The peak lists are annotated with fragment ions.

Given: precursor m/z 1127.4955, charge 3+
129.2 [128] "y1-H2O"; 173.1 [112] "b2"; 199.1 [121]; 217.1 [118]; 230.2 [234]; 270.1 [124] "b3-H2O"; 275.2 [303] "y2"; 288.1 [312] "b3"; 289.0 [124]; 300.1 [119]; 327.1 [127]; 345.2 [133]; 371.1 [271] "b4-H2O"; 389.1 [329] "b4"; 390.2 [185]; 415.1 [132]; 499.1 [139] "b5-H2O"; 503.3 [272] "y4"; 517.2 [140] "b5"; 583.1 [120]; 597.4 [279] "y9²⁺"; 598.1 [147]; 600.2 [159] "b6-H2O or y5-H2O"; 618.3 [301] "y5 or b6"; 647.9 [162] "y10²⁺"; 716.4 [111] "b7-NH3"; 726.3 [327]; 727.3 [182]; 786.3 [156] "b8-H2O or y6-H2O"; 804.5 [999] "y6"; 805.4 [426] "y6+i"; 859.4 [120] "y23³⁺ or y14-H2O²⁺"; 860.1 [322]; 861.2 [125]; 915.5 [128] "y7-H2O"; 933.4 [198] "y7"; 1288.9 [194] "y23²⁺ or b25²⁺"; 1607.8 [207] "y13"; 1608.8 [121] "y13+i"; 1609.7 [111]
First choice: DGDTQTDAGGEPDSLGQQPTDTPYEWDLDKK via the M+1 peak [probable]
Modifications: none
Elemental formula: C142H211N37O59
Calculated mass: 3378.4648 Da
Precursor neutral mass: 3379.465 Da (M+1 peak)

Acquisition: The proteins had been digested by trypsin. The technique used to fragment the peptides was HCD. The fragment scans are low resolution (about ±0.5 m/z).